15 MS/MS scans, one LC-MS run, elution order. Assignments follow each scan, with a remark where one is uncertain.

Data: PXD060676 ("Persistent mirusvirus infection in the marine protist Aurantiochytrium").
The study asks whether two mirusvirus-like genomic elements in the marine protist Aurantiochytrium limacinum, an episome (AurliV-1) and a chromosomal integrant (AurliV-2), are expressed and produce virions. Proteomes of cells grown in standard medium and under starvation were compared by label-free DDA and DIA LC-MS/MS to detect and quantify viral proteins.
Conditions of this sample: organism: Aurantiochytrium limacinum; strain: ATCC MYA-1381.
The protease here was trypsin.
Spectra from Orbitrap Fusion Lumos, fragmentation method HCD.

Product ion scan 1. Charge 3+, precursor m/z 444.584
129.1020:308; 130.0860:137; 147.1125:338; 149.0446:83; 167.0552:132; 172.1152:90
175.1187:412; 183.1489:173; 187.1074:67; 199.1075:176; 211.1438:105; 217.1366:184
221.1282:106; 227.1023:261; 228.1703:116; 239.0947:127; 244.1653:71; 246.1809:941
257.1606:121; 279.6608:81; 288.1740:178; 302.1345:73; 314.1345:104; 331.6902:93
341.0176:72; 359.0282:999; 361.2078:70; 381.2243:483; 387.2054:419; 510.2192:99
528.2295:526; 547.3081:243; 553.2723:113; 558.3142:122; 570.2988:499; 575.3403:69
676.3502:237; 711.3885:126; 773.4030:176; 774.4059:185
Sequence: RQAVDVSPFRR as its M+1 isotope
Match confidence: fairly high, 90%
Monoisotopic mass: 1329.7266 Da
Annotated peaks: 175.1187 (y1), 575.3403 (y4), 288.1740 (y4++), 331.6902 (y5++), 381.2243 (y6++), 570.2988 (b5), 558.3142 (y4-NH3), 279.6608 (y4-NH3++), 553.2723 (b5-NH3), 302.1345 (int(DVS))

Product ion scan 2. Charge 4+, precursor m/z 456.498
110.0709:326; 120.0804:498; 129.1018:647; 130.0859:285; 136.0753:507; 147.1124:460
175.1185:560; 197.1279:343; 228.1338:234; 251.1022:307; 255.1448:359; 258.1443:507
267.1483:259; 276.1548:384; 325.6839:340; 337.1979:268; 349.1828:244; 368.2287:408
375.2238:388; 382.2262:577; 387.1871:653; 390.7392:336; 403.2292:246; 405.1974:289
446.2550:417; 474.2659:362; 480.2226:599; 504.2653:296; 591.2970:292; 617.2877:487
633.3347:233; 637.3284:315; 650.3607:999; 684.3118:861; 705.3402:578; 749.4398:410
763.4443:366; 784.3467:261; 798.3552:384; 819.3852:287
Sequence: none found

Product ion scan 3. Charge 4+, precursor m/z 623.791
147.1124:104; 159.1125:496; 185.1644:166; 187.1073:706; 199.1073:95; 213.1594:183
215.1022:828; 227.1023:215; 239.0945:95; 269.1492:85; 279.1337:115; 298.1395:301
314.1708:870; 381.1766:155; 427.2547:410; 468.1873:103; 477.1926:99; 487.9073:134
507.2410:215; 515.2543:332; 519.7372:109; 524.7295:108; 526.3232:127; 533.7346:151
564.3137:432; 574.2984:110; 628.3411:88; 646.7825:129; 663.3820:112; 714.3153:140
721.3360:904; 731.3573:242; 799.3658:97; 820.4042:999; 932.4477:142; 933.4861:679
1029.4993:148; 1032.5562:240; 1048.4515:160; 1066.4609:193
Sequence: SVEM(+15.99)HHESIPEATPGD(-18.01)NVGFNVK
Match confidence: very low, 15%
Also possible: SVEM(+15.99)HHESIPEAT(-18.01)PGDNVGFNVK [very low, 15%]; other [medium, 70%]
The doubt is over which residue is modified.
Annotated peaks (top candidate): 147.1124 (y1), 564.3137 (y5), 663.3820 (y6), 187.1073 (b2), 477.1926 (b8++), 1066.4609 (b9), 533.7346 (b9++), 646.7825 (b11++), 298.1395 (b3-H2O), 468.1873 (b8-H2O++), 1048.4515 (b9-H2O), 524.7295 (b9-H2O++), 159.1125 (a2)

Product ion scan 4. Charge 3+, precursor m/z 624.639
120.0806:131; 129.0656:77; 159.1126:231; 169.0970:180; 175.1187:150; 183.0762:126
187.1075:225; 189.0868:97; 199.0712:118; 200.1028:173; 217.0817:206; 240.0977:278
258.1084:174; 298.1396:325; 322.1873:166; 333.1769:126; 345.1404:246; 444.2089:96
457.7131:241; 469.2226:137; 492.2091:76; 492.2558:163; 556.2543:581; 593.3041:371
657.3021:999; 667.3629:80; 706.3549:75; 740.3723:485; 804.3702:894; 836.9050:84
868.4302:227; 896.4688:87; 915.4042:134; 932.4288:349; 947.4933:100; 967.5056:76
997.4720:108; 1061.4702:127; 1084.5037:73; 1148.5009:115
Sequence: AQFGSDLDAATQHQLNR
Match confidence: fairly high, 90%
Monoisotopic mass: 1870.8922 Da
Annotated peaks: 175.1187 (y1), 667.3629 (y5), 896.4688 (y7), 967.5056 (y8), 836.9050 (y15++), 200.1028 (b2), 183.0762 (b2-NH3), 120.0806 (immonium F)

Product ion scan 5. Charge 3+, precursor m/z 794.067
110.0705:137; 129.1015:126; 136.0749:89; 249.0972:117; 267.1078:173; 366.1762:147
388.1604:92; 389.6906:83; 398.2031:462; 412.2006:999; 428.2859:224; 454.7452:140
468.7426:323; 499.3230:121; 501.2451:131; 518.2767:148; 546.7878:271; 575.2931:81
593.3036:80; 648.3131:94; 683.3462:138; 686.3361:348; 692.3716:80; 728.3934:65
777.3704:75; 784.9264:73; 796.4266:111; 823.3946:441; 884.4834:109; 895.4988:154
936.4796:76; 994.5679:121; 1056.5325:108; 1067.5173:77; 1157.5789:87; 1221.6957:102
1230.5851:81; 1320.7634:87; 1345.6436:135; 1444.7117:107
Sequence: no reliable match

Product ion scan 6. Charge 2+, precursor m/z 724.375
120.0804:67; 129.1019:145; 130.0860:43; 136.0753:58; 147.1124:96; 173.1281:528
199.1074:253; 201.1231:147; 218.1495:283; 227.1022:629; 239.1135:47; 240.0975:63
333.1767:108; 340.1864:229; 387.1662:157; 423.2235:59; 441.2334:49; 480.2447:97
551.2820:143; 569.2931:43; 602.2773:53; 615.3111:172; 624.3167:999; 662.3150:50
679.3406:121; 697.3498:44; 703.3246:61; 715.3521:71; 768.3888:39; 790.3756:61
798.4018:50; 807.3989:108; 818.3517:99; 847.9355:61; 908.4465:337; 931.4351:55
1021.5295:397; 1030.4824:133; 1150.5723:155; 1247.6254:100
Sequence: TVPELTQQAFDAK
Match confidence: high, 99%
Monoisotopic mass: 1446.7355 Da
Annotated peaks: 147.1124 (y1), 218.1495 (y2), 333.1767 (y3), 480.2447 (y4), 551.2820 (y5), 679.3406 (y6), 807.3989 (y7), 908.4465 (y8), 1021.5295 (y9), 1150.5723 (y10), 1247.6254 (y11), 624.3167 (y11++), 201.1231 (b2), 129.1019 (y1-H2O), 130.0860 (y1-NH3), 662.3150 (y6-NH3), 790.3756 (y7-NH3), 615.3111 (y11-H2O++), 173.1281 (a2), 199.1074 (int(PE-CO)), 227.1022 (int(PE)), 340.1864 (int(PEL)), 441.2334 (int(PELT)), 569.2931 (int(PELTQ)), 697.3498 (int(PELTQQ)), 120.0804 (immonium F)

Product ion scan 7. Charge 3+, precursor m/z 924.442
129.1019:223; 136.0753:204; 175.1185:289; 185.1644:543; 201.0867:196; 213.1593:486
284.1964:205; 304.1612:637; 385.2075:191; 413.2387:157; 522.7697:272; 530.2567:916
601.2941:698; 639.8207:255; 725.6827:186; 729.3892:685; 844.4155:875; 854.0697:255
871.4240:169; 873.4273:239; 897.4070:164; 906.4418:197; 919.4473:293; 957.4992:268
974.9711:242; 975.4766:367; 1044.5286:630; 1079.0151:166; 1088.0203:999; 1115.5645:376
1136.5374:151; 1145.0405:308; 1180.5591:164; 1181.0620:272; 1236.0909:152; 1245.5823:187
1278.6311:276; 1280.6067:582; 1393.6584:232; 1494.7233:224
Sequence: VLSDMNPNSATFVDYASIDKAPEER as its M+2 isotope
Match confidence: fairly high, 95%
Monoisotopic mass: 2768.2963 Da
Annotated peaks: 175.1185 (y1), 304.1612 (y2), 530.2567 (y4), 601.2941 (y5), 729.3892 (y6), 844.4155 (y7), 957.4992 (y8), 1044.5286 (y9), 522.7697 (y9++), 1115.5645 (y10), 1278.6311 (y11), 639.8207 (y11++), 1393.6584 (y12), 906.4418 (y16++), 213.1593 (b2), 185.1644 (a2), 136.0753 (immonium Y)

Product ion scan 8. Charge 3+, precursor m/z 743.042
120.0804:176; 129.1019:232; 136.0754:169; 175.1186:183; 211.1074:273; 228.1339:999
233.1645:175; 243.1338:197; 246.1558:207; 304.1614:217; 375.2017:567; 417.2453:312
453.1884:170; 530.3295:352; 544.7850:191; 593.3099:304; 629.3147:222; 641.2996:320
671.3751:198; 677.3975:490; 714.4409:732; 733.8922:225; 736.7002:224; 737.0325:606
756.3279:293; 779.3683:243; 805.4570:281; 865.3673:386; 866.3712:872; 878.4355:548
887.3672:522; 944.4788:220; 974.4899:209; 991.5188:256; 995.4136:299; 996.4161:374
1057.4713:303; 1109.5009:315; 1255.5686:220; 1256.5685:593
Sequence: QFGHIILTTSAGIMDHEEAR as its M+1 isotope
Match confidence: fairly high, 90%
Monoisotopic mass: 2225.0899 Da
Annotated peaks: 175.1186 (y1), 246.1558 (y2), 375.2017 (y3), 641.2996 (y5), 756.3279 (y6), 887.3672 (y7), 1057.4713 (y9), 453.1884 (b4-NH3), 736.7002 (precursor-H2O+++), 737.0325 (precursor-NH3+++), 120.0804 (immonium F)

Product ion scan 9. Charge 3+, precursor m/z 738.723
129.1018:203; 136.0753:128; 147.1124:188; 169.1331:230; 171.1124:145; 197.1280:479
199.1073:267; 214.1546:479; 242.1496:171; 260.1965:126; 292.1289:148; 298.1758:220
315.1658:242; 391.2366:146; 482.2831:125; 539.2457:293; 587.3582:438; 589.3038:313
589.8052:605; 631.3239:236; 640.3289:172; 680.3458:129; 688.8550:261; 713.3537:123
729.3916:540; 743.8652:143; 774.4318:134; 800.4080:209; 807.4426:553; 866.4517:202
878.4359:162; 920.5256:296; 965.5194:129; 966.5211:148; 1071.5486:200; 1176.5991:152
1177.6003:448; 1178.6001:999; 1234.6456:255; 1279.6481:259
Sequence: NSLVTVLGATSGDTGSSAIHGLR as its M+1 isotope
Match confidence: low, 60%
Also possible: other [low, 40%]
Annotated peaks: 482.2831 (y4), 743.8652 (y16++), 800.4080 (y17++), 315.1658 (b3)

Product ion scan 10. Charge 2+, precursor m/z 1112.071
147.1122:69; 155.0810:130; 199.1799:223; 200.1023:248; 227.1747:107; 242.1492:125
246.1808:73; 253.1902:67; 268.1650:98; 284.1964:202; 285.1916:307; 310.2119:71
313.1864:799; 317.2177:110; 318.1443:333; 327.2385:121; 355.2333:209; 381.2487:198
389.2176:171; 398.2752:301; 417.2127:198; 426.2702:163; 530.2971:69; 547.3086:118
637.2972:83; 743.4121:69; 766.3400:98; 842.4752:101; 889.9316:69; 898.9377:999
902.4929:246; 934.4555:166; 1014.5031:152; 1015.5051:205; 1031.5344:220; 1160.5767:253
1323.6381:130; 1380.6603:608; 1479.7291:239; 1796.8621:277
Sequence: LIGAAPGYVGYEEGGQLTEAVK as its M+1 isotope
Match confidence: high, 99%
Monoisotopic mass: 2221.1267 Da
Annotated peaks: 147.1122 (y1), 246.1808 (y2), 317.2177 (y3), 547.3086 (y5), 902.4929 (y9), 1031.5344 (y10), 1160.5767 (y11), 1323.6381 (y12), 1380.6603 (y13), 1479.7291 (y14), 1796.8621 (y17), 898.9377 (y17++), 934.4555 (y18++), 227.1747 (b2), 284.1964 (b3), 355.2333 (b4), 426.2702 (b5), 743.4121 (b8), 842.4752 (b9), 1014.5031 (y10-NH3), 889.9316 (y17-H2O++), 199.1799 (a2), 327.2385 (a4), 398.2752 (a5), 155.0810 (int(PG)), 200.1023 (int(GAA)), 242.1492 (int(QL)), 313.1864 (int(IGAA)), 318.1443 (int(PGY)), 417.2127 (int(PGYV)), 637.2972 (int(PGYVGY)), 1015.5051 (y10-NH3 13C)

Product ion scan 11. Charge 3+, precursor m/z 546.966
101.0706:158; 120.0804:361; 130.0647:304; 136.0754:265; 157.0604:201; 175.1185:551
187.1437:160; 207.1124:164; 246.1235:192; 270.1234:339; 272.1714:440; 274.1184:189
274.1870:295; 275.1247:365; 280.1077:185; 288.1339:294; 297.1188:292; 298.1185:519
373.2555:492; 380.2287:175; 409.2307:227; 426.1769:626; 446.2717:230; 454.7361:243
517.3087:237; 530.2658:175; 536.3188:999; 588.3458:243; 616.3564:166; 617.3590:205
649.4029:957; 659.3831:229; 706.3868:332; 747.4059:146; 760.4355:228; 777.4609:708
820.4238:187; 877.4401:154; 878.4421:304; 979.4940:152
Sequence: THLVSPAMAAAAAITGR as its M+1 isotope
Match confidence: fairly high, 90%
Monoisotopic mass: 1636.8719 Da
Annotated peaks: 175.1185 (y1), 446.2717 (y4), 517.3087 (y5), 588.3458 (y6), 659.3831 (y7), 706.3868 (b7), 454.7361 (b9++), 979.4940 (b10)

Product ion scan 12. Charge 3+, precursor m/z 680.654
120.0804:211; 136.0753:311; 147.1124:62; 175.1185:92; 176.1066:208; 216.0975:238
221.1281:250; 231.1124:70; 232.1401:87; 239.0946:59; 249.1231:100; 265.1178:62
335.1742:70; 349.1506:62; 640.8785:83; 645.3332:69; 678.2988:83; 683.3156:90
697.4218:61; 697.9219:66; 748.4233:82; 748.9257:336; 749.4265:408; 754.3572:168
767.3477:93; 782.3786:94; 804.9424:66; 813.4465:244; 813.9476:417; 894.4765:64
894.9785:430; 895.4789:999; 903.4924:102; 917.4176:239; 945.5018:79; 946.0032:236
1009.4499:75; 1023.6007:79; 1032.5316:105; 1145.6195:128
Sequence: ADHWSVANQLYANYAMGK as its M+1 isotope
Match confidence: fairly high, 90%
Monoisotopic mass: 2037.9367 Da
Annotated peaks: 147.1124 (y1), 335.1742 (y3), 683.3156 (y6), 754.3572 (y7), 917.4176 (y8), 767.3477 (b7), 1009.4499 (b9), 678.2988 (b6-H2O), 136.0753 (immonium Y)

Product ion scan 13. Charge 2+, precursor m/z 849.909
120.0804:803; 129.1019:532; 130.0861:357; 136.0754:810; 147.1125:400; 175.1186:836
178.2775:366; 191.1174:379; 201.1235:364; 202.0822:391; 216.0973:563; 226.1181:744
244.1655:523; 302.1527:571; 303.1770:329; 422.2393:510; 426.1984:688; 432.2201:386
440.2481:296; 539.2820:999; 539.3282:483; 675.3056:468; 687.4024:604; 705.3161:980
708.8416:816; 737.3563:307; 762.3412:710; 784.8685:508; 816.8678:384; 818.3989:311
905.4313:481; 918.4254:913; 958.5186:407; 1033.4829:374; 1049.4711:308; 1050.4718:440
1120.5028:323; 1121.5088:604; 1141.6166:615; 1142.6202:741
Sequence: GIMYLAMGVSGGEEGAR as its M+1 isotope
Match confidence: high, 99%
Monoisotopic mass: 1696.7913 Da
Annotated peaks: 175.1186 (y1), 303.1770 (y3), 432.2201 (y4), 675.3056 (y7), 762.3412 (y8), 918.4254 (y10), 1049.4711 (y11), 1120.5028 (y12), 302.1527 (b3), 202.0822 (int(SGG)), 136.0754 (immonium Y), 1050.4718 (y11 13C), 1121.5088 (y12 13C)

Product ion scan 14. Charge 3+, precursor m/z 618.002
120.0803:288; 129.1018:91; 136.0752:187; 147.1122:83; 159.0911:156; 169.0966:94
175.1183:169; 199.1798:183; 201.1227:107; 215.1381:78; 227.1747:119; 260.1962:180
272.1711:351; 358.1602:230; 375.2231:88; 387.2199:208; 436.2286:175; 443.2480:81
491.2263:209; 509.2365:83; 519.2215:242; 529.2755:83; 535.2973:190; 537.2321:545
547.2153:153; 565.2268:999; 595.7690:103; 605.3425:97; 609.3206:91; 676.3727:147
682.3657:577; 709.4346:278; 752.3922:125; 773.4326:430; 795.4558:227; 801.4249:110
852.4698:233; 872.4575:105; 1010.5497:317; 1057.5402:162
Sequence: YATASALAASAVPALVM(+15.99)AR as its M+2 isotope
Match confidence: low, 60%
Also possible: other [low, 40%]
Annotated peaks: 175.1183 (y1), 605.3425 (y5), 676.3727 (y6), 773.4326 (y7), 387.2199 (y7++), 709.4346 (y7-CH4SO), 136.0752 (immonium Y)

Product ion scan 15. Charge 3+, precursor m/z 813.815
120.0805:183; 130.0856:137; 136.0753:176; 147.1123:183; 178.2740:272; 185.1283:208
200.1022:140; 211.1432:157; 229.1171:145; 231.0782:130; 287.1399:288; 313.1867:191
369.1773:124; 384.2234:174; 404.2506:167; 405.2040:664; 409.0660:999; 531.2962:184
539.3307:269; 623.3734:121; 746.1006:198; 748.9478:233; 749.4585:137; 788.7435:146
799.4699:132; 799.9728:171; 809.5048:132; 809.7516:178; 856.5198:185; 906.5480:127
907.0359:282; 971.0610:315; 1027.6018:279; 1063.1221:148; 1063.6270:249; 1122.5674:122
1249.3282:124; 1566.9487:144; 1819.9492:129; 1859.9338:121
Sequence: LAQAIETLTGALFQRPPLISAVK as its M+2 isotope
Match confidence: fairly high, 90%
Monoisotopic mass: 2436.4104 Da
Annotated peaks: 147.1123 (y1), 404.2506 (y4), 748.9478 (y14++), 799.4699 (y15++), 906.5480 (y17++), 971.0610 (y18++), 1027.6018 (y19++), 1063.1221 (y20++), 185.1283 (b2), 313.1867 (b3), 384.2234 (b4), 130.0856 (y1-NH3), 120.0805 (immonium F), 799.9728 (y15++ 13C), 1063.6270 (y20++ 13C)